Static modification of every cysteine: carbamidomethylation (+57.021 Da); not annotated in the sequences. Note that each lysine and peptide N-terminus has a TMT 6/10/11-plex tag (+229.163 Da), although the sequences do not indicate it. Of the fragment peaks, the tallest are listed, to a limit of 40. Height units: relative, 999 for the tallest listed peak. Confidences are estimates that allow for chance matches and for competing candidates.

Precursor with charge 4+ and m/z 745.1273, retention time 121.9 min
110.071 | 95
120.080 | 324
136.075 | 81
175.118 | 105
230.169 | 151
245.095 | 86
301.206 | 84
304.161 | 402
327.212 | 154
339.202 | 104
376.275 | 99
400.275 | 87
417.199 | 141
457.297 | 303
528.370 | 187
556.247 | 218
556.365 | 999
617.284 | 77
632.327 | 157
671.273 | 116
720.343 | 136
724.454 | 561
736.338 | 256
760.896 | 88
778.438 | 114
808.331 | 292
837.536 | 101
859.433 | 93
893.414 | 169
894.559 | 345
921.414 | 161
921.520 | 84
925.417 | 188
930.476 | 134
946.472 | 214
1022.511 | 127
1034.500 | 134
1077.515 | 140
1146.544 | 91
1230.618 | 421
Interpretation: AVGVPALGFSPM(ox)NCTPVLLHDHDER (99%)
Formula: C127[13C]4H206N35[15N]O39S2; Monoisotopic mass: 2976.4789 Da; Mass error: +0.4 ppm; Matched intensity: 73%; Bond coverage: 16 of 24; From protein: N-acyl-aliphatic-L-amino acid amidohydrolase (GFUS, A0ABI8A0W7); Residues: 404-428; Taxon: Felis catus; Precursor neutral mass: 2976.480 Da; Residues the ladder does not order: P5-A6, F9-S10, P11-T15, P16-V17, H22-D23
Fragment matches: imm(H) = 110.07, imm(F) = 120.08, y1 = 175.12, tag ion = 230.17, int PM(ox) = 245.10, b1 = 301.21, y2 = 304.16, int PALG = 339.20, b2 = 400.28, b3 = 457.30, a4 = 528.37, y4 = 556.25, b4 = 556.37, y15^3+ = 617.28, y5 = 671.27, b6 = 724.45, y6 = 808.33, b7 = 837.54, y15-CH4SO^2+ = 893.41, b8 = 894.56, y7 = 921.41, y15^2+ = 925.42, y8 = 1034.50, y10 = 1230.62

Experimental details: Sample source (organism): Felis catus. Experimental condition: material: kidney cortex. The digesting enzyme was trypsin. The experiment used Orbitrap Fusion Lumos as its mass spectrometer.